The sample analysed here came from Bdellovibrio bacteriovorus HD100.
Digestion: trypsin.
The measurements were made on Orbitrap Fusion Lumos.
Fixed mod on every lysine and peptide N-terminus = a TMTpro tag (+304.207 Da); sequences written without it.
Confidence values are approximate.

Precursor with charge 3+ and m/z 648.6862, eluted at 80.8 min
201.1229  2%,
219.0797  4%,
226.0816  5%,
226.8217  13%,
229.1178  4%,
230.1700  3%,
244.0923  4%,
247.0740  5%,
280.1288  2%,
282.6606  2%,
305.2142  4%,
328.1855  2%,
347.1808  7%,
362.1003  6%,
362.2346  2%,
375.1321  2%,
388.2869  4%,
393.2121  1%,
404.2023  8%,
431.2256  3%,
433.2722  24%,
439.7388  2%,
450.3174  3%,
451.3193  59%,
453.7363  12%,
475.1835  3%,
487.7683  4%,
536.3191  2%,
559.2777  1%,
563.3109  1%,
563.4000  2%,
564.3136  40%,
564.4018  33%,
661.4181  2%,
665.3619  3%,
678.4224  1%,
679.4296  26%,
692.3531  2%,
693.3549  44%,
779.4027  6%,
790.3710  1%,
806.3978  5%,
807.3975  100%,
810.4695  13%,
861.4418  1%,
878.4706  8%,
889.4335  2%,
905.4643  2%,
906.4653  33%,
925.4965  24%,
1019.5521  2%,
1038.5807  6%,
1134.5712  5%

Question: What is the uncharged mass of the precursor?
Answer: M = (m/z − 1.00728) × 3 = 1943.037 Da.

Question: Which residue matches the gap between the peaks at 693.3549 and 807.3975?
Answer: The difference is 114.0426, which corresponds to asparagine (N), residue mass 114.0429.

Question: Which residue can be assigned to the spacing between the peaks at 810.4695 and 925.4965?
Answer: Delta = 115.0270; match: aspartate (D) (residue mass 115.0269).

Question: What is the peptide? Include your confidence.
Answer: GAMENVIDMDLK (prob. 99%)

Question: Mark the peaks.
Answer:
y1 +K	451.3193
y2 +L	564.4018
y3 +D	679.4296
y4 +M	810.4695
y5 +D	925.4965
y6 +I	1038.5807
b1 +G	362.2346
b2 +A	433.2722
b3 +M	564.3136
b4 +E	693.3549
b5 +N	807.3975
b6 +V	906.4653
b7 +I	1019.5521
b8 +D	1134.5712
y3-H2O	661.4181
b5-NH3	790.3710
b6-NH3	889.4335
a3	536.3191
a4	665.3619
a5	779.4027
a6	878.4706
internal-ID-CO	201.1229
internal-DM-CO	219.0797
internal-EN-H2O	226.0816
internal-ID	229.1178
internal-EN	244.0923
internal-DM	247.0740
internal-VID	328.1855
internal-DMD	362.1003
internal-MEN	375.1321
internal-IDMD	475.1835
cleaved tag	305.2142

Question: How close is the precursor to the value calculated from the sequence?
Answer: The calculated m/z equals 648.6857; accordingly, the error equals +0.7 ppm.